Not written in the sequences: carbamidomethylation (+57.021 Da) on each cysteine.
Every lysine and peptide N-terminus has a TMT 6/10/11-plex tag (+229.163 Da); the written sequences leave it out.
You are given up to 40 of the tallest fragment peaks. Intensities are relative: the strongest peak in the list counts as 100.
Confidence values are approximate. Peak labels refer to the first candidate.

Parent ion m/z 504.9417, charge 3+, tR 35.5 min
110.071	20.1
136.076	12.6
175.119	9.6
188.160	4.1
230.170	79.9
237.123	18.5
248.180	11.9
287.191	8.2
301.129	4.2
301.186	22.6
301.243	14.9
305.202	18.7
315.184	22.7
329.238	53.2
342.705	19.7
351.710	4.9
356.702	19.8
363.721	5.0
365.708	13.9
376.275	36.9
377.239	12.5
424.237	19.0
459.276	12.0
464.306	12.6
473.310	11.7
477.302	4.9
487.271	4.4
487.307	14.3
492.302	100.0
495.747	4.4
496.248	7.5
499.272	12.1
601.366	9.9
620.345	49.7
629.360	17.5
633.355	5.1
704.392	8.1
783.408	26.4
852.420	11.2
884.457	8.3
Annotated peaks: y1 +K (376.275), y3 +DE (620.345), y4 +Y (783.408), y5 +T (884.457), b1 +V (329.238), b2 +Y (492.302), b3 +H (629.360), b3^2 (315.184), b4^2 +T (365.708), y2-H2O (487.307), b4-H2O^2 (356.702), b6-H2O^2 (495.747), a1 (301.243), a2 (464.306), a3 (601.366), internal YH (301.129), Imm-H (110.071), Imm-Y (136.076), intact tag (230.170)
Ranking: {"VYHTYDEK": "99%"}
PTMs: only the fixed ones
Elemental formula: C64[13C]8H107N13[15N]2O20
Calculated mass: 1511.8026 Da
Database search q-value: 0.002
Protein's organism: Mus musculus
Neutral mass: 1511.803 Da
Residues the ladder does not order: D6-E7

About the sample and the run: Species of origin: Mus musculus. Jejunal tissue lysed by bead-beating, trypsin digested, TMT 6-plex labelled, C18 nanoLC 120 min gradient, Orbitrap Fusion Lumos with MS2 and MS3 (SPS) acquisition. Experimental condition: material: jejunal tissue. Protease used: trypsin. Data were collected with HCD fragmentation on Orbitrap Fusion Lumos.